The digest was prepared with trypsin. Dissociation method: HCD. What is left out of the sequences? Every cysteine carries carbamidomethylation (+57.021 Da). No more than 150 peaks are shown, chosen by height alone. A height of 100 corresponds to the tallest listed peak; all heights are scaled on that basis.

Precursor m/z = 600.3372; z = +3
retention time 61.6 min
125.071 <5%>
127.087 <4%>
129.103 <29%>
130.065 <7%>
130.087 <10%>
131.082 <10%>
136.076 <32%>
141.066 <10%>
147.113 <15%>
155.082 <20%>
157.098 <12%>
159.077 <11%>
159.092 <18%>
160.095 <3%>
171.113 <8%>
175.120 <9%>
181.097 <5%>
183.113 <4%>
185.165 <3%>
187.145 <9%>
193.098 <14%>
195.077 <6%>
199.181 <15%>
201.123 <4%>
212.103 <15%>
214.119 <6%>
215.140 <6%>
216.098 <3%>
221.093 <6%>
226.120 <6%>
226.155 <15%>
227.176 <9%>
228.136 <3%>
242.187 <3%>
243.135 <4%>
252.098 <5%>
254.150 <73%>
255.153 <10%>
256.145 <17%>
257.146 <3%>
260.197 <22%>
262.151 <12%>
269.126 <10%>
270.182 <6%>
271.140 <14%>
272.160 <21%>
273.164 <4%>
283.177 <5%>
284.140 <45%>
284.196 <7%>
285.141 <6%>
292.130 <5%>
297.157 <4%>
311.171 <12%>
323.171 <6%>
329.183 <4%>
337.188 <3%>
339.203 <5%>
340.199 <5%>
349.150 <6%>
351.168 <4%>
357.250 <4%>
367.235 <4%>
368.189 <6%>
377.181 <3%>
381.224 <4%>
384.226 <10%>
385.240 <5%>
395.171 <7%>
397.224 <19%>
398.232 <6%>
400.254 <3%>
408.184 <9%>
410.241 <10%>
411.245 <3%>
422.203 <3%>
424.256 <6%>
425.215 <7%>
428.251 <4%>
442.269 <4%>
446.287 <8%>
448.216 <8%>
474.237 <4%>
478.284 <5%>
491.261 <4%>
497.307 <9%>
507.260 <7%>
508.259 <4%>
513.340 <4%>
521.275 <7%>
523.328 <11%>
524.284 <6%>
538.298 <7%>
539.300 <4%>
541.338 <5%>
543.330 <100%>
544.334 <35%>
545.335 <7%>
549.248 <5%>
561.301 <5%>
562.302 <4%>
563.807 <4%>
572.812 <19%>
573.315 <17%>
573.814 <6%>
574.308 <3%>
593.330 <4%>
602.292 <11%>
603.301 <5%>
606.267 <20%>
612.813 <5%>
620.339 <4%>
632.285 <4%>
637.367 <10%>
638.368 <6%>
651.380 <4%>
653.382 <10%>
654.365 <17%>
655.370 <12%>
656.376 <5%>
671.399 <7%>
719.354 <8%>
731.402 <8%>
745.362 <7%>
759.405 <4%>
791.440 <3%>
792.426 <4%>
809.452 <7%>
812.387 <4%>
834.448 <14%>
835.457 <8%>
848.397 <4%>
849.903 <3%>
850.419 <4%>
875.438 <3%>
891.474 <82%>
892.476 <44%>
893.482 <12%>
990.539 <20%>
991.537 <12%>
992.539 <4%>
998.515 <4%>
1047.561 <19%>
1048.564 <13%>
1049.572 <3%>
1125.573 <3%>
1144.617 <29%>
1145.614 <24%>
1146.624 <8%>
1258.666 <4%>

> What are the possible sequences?
GTIIGVNPGVGYQPWLK (secure)

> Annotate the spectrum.
y_1 +K = 147.11, y_2 +L = 260.20, y_4 +PW = 543.33, y_6 +YQ = 834.45, y_7 +G = 891.47, y_8 +V = 990.54, y_9 +G = 1047.56, y_9++ = 524.28, y_10 +P = 1144.62, y_10++ = 572.81, y_11 +N = 1258.67, b_2 +GT = 159.08, b_3 +I = 272.16, b_5 +IG = 442.27, b_6 +V = 541.34, b_9 +NPG = 809.45, y_1-H2O = 129.10, y_1-NH3 = 130.09, y_2-H2O = 242.19, y_5-NH3 = 654.37, b_2-H2O = 141.07, b_3-H2O = 254.15, b_4-H2O = 367.24, b_5-H2O = 424.26, b_6-H2O = 523.33, b_7-H2O = 637.37, b_9-H2O = 791.44, b_9-NH3 = 792.43, a_2 = 131.08, a_6 = 513.34, internal PG-CO = 127.09, internal PG = 155.08, internal GV = 157.10, internal IG = 171.11, internal TI-CO = 187.15, internal GY-CO = 193.10, internal II-CO = 199.18, internal NP = 212.10, internal VN = 214.12, internal TI = 215.14, internal GY = 221.09, internal QP = 226.12, internal II = 227.18, internal PW-CO = 256.15, internal NPG = 269.13, internal IGV = 270.18, internal GVN = 271.14, internal PW = 284.14, internal IIG = 284.20, internal YQ = 292.13, internal VNP = 311.17, internal GYQ = 349.15, internal GVGY = 377.18, internal IGVN = 384.23, internal PWL = 397.22, internal PGVGY = 474.24, internal PGVGYQ = 602.29, immonium Y = 136.08, immonium W = 159.09, immonium W M+1 = 160.10, b_3-H2O M+1 = 255.15, internal PW-CO M+1 = 257.15, b_3 M+1 = 273.16, internal PW M+1 = 285.14, y_4 M+1 = 544.33, y_4 M+2 = 545.34, y_10++ M+1 = 573.32, y_10++ M+2 = 573.81, internal PGVGYQ M+1 = 603.30, b_7-H2O M+1 = 638.37, y_5-NH3 M+1 = 655.37, y_5-NH3 M+2 = 656.38, y_6 M+1 = 835.46, y_7 M+1 = 892.48, y_7 M+2 = 893.48, y_8 M+1 = 991.54, y_8 M+2 = 992.54, y_9 M+1 = 1048.56, y_9 M+2 = 1049.57, y_10 M+1 = 1145.61, y_10 M+2 = 1146.62

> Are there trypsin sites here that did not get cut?
Missed cleavages: none.

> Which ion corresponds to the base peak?
The ion y_4 gives the peak at m/z 543.330; it corresponds to the last 4 residues (PWLK), charge 1+.